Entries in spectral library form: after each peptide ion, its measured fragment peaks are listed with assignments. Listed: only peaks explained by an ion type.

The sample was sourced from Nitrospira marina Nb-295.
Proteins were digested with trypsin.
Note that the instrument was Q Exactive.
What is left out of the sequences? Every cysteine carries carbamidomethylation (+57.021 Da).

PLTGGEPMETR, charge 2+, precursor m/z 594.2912
1090.520  23 "y10", 1073.488  4 "y10-NH3", 1072.504  3 "y10-H2O", 977.432  100 "y9"
960.407  3 "y9-NH3", 876.384  43 "y8", 819.364  11 "y7", 633.299  48 "y5"
616.274  9 "y5-NH3", 585.284  3 "precursor-H2O^2", 537.266  3 "b6-H2O", 358.141  2 "int. EPM"
345.141  4 "int. TGGE", 312.191  12 "b3", 276.166  26 "y2", 229.100  2 "int. PM"
215.138  4 "int. LT", 211.144  33 "b2", 187.144  8 "int. LT-CO", 187.071  2 "int. GE"
183.149  88 "a2", 175.118  31 "y1", 159.076  3 "int. TG", 158.091  2 "y1-NH3"
Conf.: 0.99